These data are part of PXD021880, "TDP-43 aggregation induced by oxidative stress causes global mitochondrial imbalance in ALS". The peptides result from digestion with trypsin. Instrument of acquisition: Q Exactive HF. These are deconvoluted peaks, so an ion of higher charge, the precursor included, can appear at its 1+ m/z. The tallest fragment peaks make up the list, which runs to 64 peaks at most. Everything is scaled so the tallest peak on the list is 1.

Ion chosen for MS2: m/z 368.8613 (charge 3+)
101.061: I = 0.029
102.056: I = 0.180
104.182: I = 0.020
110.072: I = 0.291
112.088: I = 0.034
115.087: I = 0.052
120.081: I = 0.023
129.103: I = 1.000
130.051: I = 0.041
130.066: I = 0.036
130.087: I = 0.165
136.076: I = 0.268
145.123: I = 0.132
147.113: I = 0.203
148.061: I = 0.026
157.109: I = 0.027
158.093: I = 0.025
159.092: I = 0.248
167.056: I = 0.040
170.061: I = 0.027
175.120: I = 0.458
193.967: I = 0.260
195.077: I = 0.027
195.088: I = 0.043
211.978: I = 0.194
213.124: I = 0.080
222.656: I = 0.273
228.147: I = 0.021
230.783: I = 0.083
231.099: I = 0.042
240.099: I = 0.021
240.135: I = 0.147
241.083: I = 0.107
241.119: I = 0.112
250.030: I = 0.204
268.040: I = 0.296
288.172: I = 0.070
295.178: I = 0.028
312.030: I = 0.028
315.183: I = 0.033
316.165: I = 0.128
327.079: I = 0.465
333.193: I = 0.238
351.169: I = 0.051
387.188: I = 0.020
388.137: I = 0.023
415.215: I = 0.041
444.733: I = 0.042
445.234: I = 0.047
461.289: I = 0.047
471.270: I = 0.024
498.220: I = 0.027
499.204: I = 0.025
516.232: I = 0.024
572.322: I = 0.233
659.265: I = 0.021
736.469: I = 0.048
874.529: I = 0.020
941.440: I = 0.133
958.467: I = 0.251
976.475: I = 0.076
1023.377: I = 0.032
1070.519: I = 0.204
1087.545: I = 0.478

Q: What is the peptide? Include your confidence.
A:
#1 KEEEQKWK (99%)

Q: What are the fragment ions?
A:
129.103: y1-H2O
958.467: b7
159.092: immonium W
333.193: y2
572.322: y4-NH3
147.113: y1
102.056: immonium E
130.087: y1-NH3
240.135: b2-H2O
941.440: b7-NH3
316.165: y2-NH3
241.119: b2-NH3
976.475: y7
461.289: y3
415.215: y6-H2O 2+
315.183: y2-H2O
295.178: y4 2+
498.220: b4-H2O
499.204: b4-NH3
516.232: b4
388.137: int EEE
387.188: b3